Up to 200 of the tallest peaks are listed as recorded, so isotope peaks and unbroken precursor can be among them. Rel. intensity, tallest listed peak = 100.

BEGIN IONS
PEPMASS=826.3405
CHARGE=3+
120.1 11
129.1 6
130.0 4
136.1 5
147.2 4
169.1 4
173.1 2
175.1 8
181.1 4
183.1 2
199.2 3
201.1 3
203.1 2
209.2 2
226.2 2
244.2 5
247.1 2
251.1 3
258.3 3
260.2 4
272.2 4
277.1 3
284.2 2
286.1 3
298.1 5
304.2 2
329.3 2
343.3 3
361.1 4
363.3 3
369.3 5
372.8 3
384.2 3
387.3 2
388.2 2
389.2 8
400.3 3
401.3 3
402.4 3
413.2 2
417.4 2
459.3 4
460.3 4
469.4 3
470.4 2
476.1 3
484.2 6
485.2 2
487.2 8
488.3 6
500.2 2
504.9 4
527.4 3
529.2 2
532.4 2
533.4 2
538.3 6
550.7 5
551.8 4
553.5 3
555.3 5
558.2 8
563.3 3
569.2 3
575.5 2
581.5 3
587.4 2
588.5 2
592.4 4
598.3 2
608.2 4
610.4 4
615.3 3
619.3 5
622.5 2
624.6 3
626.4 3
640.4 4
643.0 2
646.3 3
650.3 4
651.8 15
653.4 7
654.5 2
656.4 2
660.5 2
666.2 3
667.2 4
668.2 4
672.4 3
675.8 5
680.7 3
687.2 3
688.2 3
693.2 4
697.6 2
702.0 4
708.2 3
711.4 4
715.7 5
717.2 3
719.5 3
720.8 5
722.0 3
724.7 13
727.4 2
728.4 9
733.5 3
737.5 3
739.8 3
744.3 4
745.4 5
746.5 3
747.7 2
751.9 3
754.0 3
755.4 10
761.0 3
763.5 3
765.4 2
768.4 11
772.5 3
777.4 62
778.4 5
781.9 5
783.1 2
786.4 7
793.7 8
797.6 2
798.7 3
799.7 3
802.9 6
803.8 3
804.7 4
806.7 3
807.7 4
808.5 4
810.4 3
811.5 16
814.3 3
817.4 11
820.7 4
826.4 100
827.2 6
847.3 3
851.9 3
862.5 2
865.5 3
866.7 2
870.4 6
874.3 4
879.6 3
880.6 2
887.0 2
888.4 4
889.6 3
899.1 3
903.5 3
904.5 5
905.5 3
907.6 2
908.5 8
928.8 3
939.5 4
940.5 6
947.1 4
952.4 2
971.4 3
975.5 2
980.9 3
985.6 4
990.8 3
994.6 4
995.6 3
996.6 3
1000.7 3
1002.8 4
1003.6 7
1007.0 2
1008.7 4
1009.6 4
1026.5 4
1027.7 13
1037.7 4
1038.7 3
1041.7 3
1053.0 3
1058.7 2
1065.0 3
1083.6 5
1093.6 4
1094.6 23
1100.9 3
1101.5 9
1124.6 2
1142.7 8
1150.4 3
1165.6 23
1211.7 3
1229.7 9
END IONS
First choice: RSSAS[+79.9663]VSDSSGFSDSESADSLYR
P(correct): 50%
Close rivals: RSS[+79.9663]ASVSDSSGFSDSESADSLYR (30%); RS[+79.9663]SASVSDSSGFSDSESADSLYR (10%); RSSASVS[+79.9663]DSSGFSDSESADSLYR (5%)
These differ only in where the modification sits.
Protein: Regulator of cell cycle RGCC (RGCC, Q9H4X1)
Taxon: Homo sapiens
Neutral mass: 2476.000 Da
Peak annotations, taking the likeliest candidate:
m/z 175.1: y1
m/z 538.3: y4
m/z 653.4: y5
m/z 811.5: y7
m/z 940.5: y8
m/z 1027.7: y9
m/z 1142.7: y10
m/z 1229.7: y11
m/z 244.2: b2
m/z 402.4: b4
m/z 569.2: b5
m/z 755.4: b7
m/z 870.4: b8
m/z 1101.5: b11
m/z 772.5: b8-H3PO4
m/z 1083.6: b11-H2O
m/z 129.1: a1
m/z 120.1: immonium F
m/z 136.1: immonium Y
m/z 654.5: y5 iso1

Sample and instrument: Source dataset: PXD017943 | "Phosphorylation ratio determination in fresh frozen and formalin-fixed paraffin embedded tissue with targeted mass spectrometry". The sample material stems from Homo sapiens. The sample: material: fresh frozen brain tissue; clinical group: glioblastoma multiforme. Run on Orbitrap Fusion Lumos. Expect fragment mass errors of up to 0.5 m/z.